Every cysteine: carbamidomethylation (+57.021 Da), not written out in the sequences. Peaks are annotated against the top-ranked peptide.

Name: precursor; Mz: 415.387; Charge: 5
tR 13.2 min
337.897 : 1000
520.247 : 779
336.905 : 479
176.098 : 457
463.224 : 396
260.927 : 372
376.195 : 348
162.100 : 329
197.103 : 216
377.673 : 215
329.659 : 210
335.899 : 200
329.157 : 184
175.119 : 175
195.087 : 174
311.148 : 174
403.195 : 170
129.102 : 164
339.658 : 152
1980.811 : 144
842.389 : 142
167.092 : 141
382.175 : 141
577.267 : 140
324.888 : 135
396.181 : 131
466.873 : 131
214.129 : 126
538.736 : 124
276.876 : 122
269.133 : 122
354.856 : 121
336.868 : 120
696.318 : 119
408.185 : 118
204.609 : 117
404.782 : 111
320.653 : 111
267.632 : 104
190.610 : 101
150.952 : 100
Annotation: 175.119 y1 +R; 376.195 y4 +GSG; 463.224 y5 +S; 520.247 y6 +G; 329.157 y7++ +H; 842.389 y9 +GQ; 214.129 b2 +GR; 176.098 b3++ +H; 204.609 b4++ +G; 696.318 b8; 197.103 b2-NH3; 167.092 b3-H2O++; 267.632 b6-H2O++; 311.148 b7-H2O++; 339.658 b8-H2O++; 408.185 b9-H2O++; 538.736 b12-H2O++; 195.087 internal-HG
Top candidate: GRHGSGSGHSSSHGQHGSGSGR
Estimated confidence: secure
Competing matches: none
Chemical formula: C78H121N37O31
Calculated monoisotopic mass: 2071.9029 Da
Intensity explained: 45%
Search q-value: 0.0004
Organism: Homo sapiens

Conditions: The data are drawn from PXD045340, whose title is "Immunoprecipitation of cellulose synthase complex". The biological material was derived from Arabidopsis thaliana. Sample details: material: seedlings; genotype: expressing LTi6b-GFP; treatment: control bait LTi6b-GFP; time: 10 days old; extract: GFP-Trap immunoprecipitation, on-bead trypsin digest. Proteins were subjected to digestion with trypsin. Setup: Q Exactive, HCD.